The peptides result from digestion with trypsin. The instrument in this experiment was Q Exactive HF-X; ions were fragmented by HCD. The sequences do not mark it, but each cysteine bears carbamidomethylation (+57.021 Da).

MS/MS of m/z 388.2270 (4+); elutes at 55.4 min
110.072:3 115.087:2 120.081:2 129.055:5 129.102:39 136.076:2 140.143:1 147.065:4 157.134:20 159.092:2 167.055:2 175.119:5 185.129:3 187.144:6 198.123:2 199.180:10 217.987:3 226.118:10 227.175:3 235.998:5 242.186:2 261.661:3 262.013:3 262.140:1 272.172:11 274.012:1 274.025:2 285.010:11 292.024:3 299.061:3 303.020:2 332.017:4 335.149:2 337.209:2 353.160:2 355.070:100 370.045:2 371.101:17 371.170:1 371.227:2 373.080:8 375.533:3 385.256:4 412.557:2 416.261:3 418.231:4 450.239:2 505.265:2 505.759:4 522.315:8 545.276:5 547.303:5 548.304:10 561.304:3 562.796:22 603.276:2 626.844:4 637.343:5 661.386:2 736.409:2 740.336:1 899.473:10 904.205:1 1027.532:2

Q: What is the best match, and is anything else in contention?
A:
* ALIKPQYVDHIPR (secure)

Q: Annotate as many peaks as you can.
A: y9^2 562.80 | a2 157.13 | y2 272.17 | y7 899.47 | y4 522.32 | y1 175.12 | y5 637.34 | y10^3 418.23 | y8-NH3^2 505.76 | y10^2 626.84 | y3 385.26 | b2 185.13 | y4^2 261.66 | Imm-H 110.07 | y9^3 375.53 | y6 736.41 | Imm-Y 136.08 | y7^2 450.24 | y8-H2O^2 505.27 | internal-PQYVD 603.28 | y8 1027.53 | internal-PQYVDH 740.34

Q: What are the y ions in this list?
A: y1, y2, y3, y4, y5, y6, y7, y8, y9 and y10.

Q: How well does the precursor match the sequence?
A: Referenced to the computed m/z of 388.2267, the error is +0.8 ppm.